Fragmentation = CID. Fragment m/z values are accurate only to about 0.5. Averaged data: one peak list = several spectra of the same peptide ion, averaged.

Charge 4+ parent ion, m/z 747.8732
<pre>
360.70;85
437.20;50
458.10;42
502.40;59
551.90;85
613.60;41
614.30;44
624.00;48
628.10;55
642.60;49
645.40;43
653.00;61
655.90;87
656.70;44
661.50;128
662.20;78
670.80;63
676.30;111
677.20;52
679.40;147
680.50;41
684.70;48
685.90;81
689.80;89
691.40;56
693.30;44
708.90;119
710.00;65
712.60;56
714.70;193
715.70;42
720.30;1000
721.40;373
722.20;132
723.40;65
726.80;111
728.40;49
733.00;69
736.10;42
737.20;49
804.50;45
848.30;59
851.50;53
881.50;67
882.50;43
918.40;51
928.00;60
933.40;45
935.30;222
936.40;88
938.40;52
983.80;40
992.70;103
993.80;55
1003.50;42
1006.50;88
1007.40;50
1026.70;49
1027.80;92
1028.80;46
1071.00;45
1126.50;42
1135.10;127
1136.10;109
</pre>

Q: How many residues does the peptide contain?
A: It contains 27 residues.

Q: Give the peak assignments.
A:
m/z 437.20: y3
m/z 720.30: y6
m/z 360.70: y6++
m/z 848.30: y7
m/z 935.30: y8
m/z 1006.50: y9
m/z 676.30: b6
m/z 1003.50: b9
m/z 551.90: b10++
m/z 691.40: b13++
m/z 1027.80: b19++
m/z 1071.00: b20++
m/z 714.70: b20+++
m/z 1135.10: b21++
m/z 918.40: y8-NH3
m/z 677.20: b6 isotope
m/z 721.40: y6 isotope
m/z 936.40: y8 isotope
m/z 1007.40: y9 isotope

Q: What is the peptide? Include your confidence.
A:
  ERGEGFQQAVAAHKFNVLASQPADFDR - 0.99

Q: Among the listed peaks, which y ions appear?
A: y3, y6, y7, y8 and y9.

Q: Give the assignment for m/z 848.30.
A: Ion y7 is the peak at m/z 848.30: the last 7 residues (QPADFDR), charge 1+.

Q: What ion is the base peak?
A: The signal at m/z 720.30 is annotated y6: the last 6 residues (PADFDR), charge 1+.